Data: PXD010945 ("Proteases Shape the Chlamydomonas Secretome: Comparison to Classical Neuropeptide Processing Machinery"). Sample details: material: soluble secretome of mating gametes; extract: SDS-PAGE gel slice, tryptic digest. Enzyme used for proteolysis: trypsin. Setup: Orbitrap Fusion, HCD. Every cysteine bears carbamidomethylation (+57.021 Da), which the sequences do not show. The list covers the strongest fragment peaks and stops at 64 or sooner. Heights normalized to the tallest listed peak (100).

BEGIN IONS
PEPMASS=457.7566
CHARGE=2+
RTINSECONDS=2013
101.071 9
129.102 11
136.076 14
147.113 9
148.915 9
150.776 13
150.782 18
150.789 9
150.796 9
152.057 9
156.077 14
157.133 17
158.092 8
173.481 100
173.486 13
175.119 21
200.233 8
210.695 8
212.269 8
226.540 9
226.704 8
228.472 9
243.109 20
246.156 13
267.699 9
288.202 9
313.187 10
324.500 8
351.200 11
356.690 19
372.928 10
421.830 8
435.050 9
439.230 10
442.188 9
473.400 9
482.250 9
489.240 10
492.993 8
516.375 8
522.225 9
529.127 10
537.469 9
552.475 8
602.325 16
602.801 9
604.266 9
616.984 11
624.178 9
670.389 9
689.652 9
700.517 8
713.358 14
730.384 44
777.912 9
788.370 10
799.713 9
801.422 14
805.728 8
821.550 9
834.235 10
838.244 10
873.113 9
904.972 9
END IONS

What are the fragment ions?
* 175.119 = y1
* 246.156 = y2
* 489.240 = y4
* 602.325 = y5
* 730.384 = y6
* 801.422 = y7
* 313.187 = b3
* 158.092 = y1-17
* 713.358 = y6-17
* 356.690 = y6-18(2+)
* 157.133 = a2
* 101.071 = imm. Q

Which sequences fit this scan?
* LAQLNEAR: 0.99

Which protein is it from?
Uncharacterized protein (CHLRE_12g485000v5, A8JHR6), residues 312 to 319; number of other genes with the same peptide: 1.

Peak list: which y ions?
y1, y2, y4, y5, y6 and y7.

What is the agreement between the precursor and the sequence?
With a calculated m/z of 457.7563, the error comes to +0.6 ppm.